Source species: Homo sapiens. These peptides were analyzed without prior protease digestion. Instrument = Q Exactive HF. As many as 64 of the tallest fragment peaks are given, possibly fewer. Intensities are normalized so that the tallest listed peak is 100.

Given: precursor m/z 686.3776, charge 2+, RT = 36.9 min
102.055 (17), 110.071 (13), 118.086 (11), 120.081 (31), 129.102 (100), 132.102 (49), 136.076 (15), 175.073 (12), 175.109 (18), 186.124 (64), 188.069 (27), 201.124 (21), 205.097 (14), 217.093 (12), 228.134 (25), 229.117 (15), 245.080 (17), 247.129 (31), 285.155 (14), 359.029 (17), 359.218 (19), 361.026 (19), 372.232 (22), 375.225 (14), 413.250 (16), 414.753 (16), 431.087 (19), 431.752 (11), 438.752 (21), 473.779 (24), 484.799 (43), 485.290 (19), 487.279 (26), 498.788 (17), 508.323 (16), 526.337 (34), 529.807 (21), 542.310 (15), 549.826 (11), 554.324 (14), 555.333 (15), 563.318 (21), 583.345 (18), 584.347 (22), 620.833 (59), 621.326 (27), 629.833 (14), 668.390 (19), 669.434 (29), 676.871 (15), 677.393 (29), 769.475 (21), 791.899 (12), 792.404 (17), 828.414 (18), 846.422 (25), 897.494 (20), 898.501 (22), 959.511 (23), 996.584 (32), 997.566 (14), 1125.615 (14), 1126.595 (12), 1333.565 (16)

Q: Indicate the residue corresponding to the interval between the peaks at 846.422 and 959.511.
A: Spacing 113.089 -> leucine or isoleucine (L/I), residue mass 113.084.

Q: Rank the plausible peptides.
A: GGLGKLGKDAVEDL
Posterior probability: 99%
Lower-ranked matches: none close

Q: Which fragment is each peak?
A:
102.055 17 immonium E
110.071 13 n/a
118.086 11 n/a
120.081 31 n/a
129.102 100 n/a
132.102 49 y1
136.076 15 n/a
175.073 12 n/a
175.109 18 n/a
186.124 64 n/a
188.069 27 n/a
201.124 21 n/a
205.097 14 n/a
217.093 12 n/a
228.134 25 b3
229.117 15 y2-H2O
245.080 17 n/a
247.129 31 y2
285.155 14 b4
359.029 17 n/a
359.218 19 n/a
361.026 19 n/a
372.232 22 n/a
375.225 14 n/a
413.250 16 b5
414.753 16 n/a
431.087 19 n/a
431.752 11 n/a
438.752 21 n/a
473.779 24 n/a
484.799 43 n/a
485.290 19 n/a
487.279 26 n/a
498.788 17 b11²⁺
508.323 16 b6-H2O
526.337 34 b6
529.807 21 n/a
542.310 15 n/a
549.826 11 n/a
554.324 14 n/a
555.333 15 n/a
563.318 21 b12²⁺
583.345 18 n/a
584.347 22 n/a
620.833 59 b13²⁺
621.326 27 n/a
629.833 14 n/a
668.390 19 n/a
669.434 29 n/a
676.871 15 n/a
677.393 29 n/a
769.475 21 n/a
791.899 12 n/a
792.404 17 n/a
828.414 18 y8-H2O
846.422 25 y8
897.494 20 n/a
898.501 22 n/a
959.511 23 y9
996.584 32 b11
997.566 14 n/a
1125.615 14 b12
1126.595 12 y11-H2O
1333.565 16 n/a

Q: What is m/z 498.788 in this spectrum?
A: m/z 498.788 is labelled b11²⁺, which refers to the first 11 residues (GGLGKLGKDAV), charge 2+.